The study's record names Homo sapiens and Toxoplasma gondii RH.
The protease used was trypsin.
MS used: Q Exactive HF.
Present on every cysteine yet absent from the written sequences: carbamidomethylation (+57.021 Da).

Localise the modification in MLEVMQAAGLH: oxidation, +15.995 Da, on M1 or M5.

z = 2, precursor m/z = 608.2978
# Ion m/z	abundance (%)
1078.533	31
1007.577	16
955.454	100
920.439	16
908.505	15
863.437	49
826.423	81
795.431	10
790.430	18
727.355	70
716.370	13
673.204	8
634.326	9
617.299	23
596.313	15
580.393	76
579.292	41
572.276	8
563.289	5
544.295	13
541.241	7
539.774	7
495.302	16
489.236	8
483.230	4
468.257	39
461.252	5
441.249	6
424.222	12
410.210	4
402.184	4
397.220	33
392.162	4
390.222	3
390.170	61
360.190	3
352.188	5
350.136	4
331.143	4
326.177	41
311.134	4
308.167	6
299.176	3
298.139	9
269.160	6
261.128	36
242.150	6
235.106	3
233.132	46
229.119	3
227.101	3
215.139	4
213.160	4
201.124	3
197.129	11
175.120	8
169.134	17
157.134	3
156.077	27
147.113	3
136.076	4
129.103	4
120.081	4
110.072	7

Fits M1, not M5: y7 at 727.355, y8 at 826.423 and y9 at 955.454. M(+15.99)LEVMQAAGLH, modified at M1.

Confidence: 99%
Fragment matches: {"156.08": "y1", "269.16": "y2", "326.18": "y3", "397.22": "y4", "468.26": "y5", "596.31": "y6", "727.36": "y7", "826.42": "y8", "955.45": "y9", "261.13": "b2", "390.17": "b3", "489.24": "b4", "579.29": "y6-NH3", "197.13": "b2-CH4SO", "233.13": "a2", "201.12": "internal EV-CO", "229.12": "internal EV", "242.15": "internal AGL", "331.14": "internal MQA", "110.07": "imm(H)"}